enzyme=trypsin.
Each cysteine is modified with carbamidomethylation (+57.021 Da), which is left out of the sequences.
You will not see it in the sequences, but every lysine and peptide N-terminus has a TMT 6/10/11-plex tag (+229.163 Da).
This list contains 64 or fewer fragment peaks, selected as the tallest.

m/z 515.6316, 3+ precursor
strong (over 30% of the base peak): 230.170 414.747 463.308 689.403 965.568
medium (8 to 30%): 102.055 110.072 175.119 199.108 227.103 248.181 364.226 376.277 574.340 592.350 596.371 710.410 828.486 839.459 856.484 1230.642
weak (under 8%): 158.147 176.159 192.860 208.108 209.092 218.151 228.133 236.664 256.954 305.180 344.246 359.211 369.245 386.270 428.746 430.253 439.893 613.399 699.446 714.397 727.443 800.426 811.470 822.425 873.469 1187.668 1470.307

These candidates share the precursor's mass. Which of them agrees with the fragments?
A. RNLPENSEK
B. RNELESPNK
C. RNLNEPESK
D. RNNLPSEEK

Selected: C, RNLNEPESK.

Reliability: 99%
Assignments:
mz,ion
102.06,immonium E
199.11,int. EP-28
209.09,int. EP-18
227.10,int. EP
228.13,int. NL
230.17,intact tag
364.23,b4^2+
376.28,y1
386.27,b1
428.75,b5^2+
463.31,y2
574.34,y3-18
592.35,y3
596.37,b3-17
613.40,b3
689.40,y4
699.45,a4
710.41,b4-17
727.44,b4
828.49,a5
839.46,b5-17
856.48,b5